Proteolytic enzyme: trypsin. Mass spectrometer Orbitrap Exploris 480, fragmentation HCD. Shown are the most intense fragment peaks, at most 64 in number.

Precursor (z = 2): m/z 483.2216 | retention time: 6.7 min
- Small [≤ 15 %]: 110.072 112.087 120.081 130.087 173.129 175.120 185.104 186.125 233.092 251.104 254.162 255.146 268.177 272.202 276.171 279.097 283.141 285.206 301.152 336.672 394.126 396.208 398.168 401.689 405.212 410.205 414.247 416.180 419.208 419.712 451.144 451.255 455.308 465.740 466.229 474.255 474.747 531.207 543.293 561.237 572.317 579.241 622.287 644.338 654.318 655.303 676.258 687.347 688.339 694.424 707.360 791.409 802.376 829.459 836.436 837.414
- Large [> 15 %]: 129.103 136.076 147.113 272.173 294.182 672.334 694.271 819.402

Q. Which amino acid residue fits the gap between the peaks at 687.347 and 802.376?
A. The peaks are 115.029 apart, matching aspartate (D) with residue mass 115.027.

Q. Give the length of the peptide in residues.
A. The peptide is 8 residues long.

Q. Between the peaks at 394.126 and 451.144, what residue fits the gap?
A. The gap amounts to 57.018; the matching residue is glycine (G) at residue mass 57.021.

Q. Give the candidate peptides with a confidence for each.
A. YDDGKDPR
Estimated probability: 0.99

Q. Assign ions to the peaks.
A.
112.087	immonium R-NH3
136.076	immonium Y
175.120	y1
186.125	int(GK)
251.104	a2
254.162	y2-H2O
255.146	y2-NH3
272.173	y2
279.097	b2
301.152	int(DGK)
394.126	b3
401.689	y7²⁺
416.180	int(DDGK)
451.144	b4
561.237	b5-H2O
572.317	y5
579.241	b5
676.258	b6-H2O
687.347	y6
694.271	b6
802.376	y7
Further peaks fit a co-eluting peptide: KREEEFK/2 at m/z 483.26, with y1 147.113, b2 285.206, y2 294.182, b3 414.247, b4 543.293, b5 672.334, b6 819.402, y6 837.414